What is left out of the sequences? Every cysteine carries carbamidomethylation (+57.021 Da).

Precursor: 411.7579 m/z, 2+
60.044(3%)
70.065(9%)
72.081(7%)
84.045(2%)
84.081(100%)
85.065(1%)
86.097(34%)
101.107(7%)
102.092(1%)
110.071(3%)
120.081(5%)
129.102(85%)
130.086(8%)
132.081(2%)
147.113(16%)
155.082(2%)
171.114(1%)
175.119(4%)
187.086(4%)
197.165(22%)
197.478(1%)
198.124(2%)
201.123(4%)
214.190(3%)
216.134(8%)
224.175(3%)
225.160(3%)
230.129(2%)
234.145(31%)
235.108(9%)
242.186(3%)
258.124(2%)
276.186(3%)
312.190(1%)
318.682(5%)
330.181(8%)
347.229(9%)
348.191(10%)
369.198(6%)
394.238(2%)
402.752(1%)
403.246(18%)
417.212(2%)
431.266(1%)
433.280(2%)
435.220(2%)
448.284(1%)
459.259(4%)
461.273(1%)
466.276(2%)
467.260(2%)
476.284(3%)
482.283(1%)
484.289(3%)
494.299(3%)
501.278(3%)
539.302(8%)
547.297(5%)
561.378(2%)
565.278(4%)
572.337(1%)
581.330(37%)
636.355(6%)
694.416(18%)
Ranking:
1. KISFISK - 0.99
PTMs: none | Formula: C39H67N9O10 | Mass error: +0.2 ppm | Share of listed intensity explained: 75% | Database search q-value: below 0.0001 | From protein: Serine hydroxymethyltransferase (SMACR_07643, A0A8S8ZYD5) | Taxon: Sordaria macrospora | Neutral mass: 821.501 Da
Peak labels: 147.113 is y1 | 234.145 is y2 | 347.229 is y3 | 494.299 is y4 | 581.330 is y5 | 694.416 is y6 | 242.186 is b2 | 476.284 is b4 | 129.102 is y1-H2O | 130.086 is y1-NH3 | 216.134 is y2-H2O | 224.175 is b2-H2O | 225.160 is b2-NH3 | 312.190 is b3-NH3 | 459.259 is b4-NH3 | 101.107 is a1 | 214.190 is a2 | 402.752 is precursor-H2O++ | 403.246 is precursor-NH3++ | 330.181 is internal ISF-H2O | 348.191 is internal ISF | 461.273 is internal ISFI | 60.044 is S immonium | 84.081 is K-NH3 immonium | 86.097 is L/I immonium | 120.081 is F immonium

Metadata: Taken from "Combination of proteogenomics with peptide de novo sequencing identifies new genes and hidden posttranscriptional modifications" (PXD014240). Biological source: Sordaria macrospora. Sample conditions: strain: R19027 (wild type); genotype: wild type; genome: PRJNA391581; material: mycelium; time: 7 days; medium: BMM liquid medium; method: trypsin digestion, pH 8. The enzyme used for digestion was trypsin.